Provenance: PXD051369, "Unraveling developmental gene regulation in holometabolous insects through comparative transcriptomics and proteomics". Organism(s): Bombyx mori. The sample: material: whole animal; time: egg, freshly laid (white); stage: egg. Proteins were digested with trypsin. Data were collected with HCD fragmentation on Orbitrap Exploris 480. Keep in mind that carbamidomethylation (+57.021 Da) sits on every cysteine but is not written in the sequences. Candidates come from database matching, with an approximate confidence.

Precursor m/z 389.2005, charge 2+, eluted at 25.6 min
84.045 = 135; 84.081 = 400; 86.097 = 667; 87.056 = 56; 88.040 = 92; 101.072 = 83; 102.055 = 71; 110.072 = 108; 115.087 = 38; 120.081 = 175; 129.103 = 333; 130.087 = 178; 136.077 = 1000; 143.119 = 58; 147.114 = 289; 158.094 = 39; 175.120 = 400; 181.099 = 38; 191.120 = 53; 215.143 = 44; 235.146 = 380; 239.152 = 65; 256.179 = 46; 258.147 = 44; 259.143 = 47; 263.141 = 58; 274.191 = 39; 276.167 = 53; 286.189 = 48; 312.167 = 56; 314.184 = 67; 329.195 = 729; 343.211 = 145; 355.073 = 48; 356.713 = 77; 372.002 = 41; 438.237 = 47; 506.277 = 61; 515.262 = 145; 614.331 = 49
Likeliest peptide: YVADPGR (good, 90%)
Error: +6.1 ppm | Matched intensity: 45% | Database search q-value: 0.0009 | Neutral mass: 776.386 Da | Residues the ladder does not order: A3-D4, P5-G6
Peaks accounted for: imm. Y 136.077 | y3 329.195 | y1 175.120 | a2 235.146 | y5 515.262 | imm. D 88.040 | b2 263.141 | y3-NH3 312.167 | y6 614.331 | y1-NH3 158.094